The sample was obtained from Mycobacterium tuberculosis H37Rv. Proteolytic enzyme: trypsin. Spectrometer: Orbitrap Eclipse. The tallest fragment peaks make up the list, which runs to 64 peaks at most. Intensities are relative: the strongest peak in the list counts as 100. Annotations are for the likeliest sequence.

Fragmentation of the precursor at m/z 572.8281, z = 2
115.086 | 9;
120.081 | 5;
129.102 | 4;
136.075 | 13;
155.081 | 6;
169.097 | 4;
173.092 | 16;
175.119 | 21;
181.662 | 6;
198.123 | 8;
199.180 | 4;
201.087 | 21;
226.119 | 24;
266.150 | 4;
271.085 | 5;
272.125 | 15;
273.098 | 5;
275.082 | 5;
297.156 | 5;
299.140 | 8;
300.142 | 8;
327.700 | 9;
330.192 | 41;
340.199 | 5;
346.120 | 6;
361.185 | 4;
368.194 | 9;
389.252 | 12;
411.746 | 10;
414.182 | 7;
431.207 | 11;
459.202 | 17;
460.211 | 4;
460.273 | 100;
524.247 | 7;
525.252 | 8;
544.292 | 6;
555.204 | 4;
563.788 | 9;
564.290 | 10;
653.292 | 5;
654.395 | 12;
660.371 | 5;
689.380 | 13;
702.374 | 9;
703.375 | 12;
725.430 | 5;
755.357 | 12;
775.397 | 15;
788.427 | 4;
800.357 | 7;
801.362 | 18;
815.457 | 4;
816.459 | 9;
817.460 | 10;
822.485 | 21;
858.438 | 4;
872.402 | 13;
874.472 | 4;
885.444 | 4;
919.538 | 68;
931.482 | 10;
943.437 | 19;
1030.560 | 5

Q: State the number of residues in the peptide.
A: 11 residues.

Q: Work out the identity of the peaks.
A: 175.119 -> y1 | 654.395 -> y6 | 327.700 -> y6++ | 725.430 -> y7 | 822.485 -> y8 | 411.746 -> y8++ | 919.538 -> y9 | 460.273 -> y9++ | 226.119 -> b2 | 1030.560 -> y10-NH3 | 198.123 -> a2 | 266.150 -> int. PPA

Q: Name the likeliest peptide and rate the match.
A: PQPPAPTLAPR (prob. 0.99)
Likely interfering peptide: AEAAFEYADR (2+), giving 201.087 -> b2 | 272.125 -> b3 | 361.185 -> y3 | 524.247 -> y4 | 653.292 -> y5 | 800.357 -> y6